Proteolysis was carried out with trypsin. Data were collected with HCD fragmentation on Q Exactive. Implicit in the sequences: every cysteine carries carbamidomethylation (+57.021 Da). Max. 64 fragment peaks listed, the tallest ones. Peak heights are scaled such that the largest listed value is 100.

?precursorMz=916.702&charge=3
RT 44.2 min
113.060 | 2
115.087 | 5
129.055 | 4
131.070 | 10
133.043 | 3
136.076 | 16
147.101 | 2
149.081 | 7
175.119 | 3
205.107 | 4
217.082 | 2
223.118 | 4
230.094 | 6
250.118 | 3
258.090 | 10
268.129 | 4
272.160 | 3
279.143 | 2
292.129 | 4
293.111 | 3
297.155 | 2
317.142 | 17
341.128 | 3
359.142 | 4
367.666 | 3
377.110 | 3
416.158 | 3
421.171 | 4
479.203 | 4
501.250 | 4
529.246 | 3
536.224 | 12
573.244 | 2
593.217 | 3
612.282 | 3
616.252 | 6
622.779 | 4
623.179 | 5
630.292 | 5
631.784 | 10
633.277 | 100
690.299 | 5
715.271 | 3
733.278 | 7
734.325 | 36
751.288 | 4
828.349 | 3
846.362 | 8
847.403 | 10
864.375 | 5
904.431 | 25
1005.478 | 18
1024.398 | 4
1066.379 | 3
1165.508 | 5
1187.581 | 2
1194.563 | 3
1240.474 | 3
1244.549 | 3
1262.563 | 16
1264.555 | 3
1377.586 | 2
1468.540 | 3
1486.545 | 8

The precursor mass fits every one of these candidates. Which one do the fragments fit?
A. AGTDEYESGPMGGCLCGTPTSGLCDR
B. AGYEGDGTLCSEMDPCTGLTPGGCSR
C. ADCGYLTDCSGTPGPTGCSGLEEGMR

Answer: B
Ion matches (b and y): 1 for A, 22 for B and 1 for C.

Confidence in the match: near certain
Annotation: y1 175.119, y4 479.203, y5 536.224, y6 633.277, y6^2 317.142, y7 734.325, y7^2 367.666, y8 847.403, y9 904.431, y10 1005.478, y11 1165.508, y12 1262.563, y12^2 631.784, y13 1377.586, b3 292.129, b4 421.171, b6 593.217, b8 751.288, b9 864.375, b10 1024.398, b12 1240.474, b14 1486.545, y6-NH3 616.252, y12-H2O 1244.549, y12-H2O^2 622.779, b8-H2O 733.278, b9-H2O 846.362, b14-H2O 1468.540, internal SE 217.082, internal PC-CO 230.094, internal PC 258.090, internal GTL 272.160, internal YE 293.111, internal CSE 377.110, internal PCTG 416.158, internal PCTGL 529.246, internal PCTGLT 630.292, C(cam) immonium 133.043, Y immonium 136.076